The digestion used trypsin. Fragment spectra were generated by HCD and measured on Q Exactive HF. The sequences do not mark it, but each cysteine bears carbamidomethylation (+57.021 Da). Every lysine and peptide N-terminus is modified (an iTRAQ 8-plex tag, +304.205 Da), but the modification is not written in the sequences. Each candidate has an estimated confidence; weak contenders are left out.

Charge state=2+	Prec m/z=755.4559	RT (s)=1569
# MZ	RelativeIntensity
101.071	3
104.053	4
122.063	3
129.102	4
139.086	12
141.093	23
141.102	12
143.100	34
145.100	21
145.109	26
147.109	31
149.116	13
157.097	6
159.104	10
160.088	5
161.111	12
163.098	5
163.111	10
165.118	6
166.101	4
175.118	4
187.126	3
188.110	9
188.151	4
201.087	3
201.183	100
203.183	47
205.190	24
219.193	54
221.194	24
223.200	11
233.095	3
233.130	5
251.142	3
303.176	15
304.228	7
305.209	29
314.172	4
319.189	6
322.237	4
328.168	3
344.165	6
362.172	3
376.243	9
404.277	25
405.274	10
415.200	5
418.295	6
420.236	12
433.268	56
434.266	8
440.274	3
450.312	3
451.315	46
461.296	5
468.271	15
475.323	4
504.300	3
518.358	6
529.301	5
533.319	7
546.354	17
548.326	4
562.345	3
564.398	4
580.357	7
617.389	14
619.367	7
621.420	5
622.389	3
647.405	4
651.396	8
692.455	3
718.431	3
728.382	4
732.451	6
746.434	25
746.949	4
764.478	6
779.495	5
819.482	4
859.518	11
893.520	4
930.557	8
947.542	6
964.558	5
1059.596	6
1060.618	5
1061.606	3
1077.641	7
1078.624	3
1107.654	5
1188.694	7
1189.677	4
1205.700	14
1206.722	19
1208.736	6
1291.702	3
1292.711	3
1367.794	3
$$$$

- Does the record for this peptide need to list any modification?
  None to report.

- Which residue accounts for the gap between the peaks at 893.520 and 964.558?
  Observed difference: 71.038. Matching residue: alanine (A). Residue mass: 71.037.

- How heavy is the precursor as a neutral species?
  1508.897 Da = 2 × (m/z − 1.00728).

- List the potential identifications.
    QLAELAEK [confident]

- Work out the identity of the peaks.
  Q immonium: 101.07
intact tag: 305.21
int(LAE): 314.17
a1: 405.27
b1: 433.27
y1: 451.32
a2: 518.36
b2: 546.35
y2-H2O: 562.35
y2: 580.36
b3: 617.39
y3: 651.40
b4: 746.43
precursor-NH3 2+: 746.95
y4: 764.48
b5: 859.52
y5: 893.52
b6: 930.56
y6: 964.56
b7: 1059.60
y7-NH3: 1060.62
y7: 1077.64